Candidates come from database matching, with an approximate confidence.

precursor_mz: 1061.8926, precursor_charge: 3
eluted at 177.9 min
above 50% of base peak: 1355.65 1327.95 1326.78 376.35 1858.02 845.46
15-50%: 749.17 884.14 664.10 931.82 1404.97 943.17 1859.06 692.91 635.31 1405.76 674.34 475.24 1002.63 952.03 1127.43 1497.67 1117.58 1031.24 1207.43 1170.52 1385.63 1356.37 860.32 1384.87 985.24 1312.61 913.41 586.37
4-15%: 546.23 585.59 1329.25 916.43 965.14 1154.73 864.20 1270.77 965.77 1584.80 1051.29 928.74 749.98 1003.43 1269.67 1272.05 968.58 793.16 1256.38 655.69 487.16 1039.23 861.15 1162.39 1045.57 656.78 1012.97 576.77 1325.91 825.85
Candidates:
- (+229.16)-WAADGDPLDVDLSC(+57.02)IPLNAAWQAVK(+229.16) (confident)
PTMs: a TMT 6/10/11-plex tag on the N-terminus, carbamidomethylation on C14 and a TMT 6/10/11-plex tag on K25
Mass error: +2.6 ppm
Matched intensity: 57%
Backbone bonds with an ion: 15 of 24
From protein: Stress protein (PAPYR_864, A0ABQ8UZP3)
Location: 303-327
Neutral mass: 3182.656 Da
Order not shown by the fragments: W1-A2, A3-D4, G5-D6, P7-V10, C14-I15, P16-N18
Peaks accounted for: 376.35 (y1), 475.24 (y2), 487.16 (b2), 546.23 (y3), 664.10 (y10 2+), 674.34 (y4), 692.91 (b11 2+), 749.17 (b12 2+), 793.16 (b13 2+), 845.46 (b6), 860.32 (y5), 861.15 (y5 13C), 864.20 (b14-H2O 2+), 931.82 (y6), 1002.63 (y7), 1003.43 (y7 13C), 1127.43 (b19 2+), 1170.52 (b9 or y19 2+), 1256.38 (y21 2+), 1269.67 (b10), 1326.78 (y10), 1355.65 (b23 2+), 1384.87 (y24 2+ or b11), 1404.97 (b24 2+), 1497.67 (b12), 1584.80 (b13), 1858.02 (b15), 1859.06 (b15 13C)

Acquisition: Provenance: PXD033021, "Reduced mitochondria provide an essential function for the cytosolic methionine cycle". Sampled organism(s): Paratrimastix pyriformis. Recorded for this sample: material: cells; tmt channels: differential centrifugation subcellular fractions (LOPIT). Protease for the digest: trypsin. Mass spectrometer: Orbitrap Fusion. Fragmentation method: CID. Fragments were measured at unit resolution, so match them within 0.5 m/z.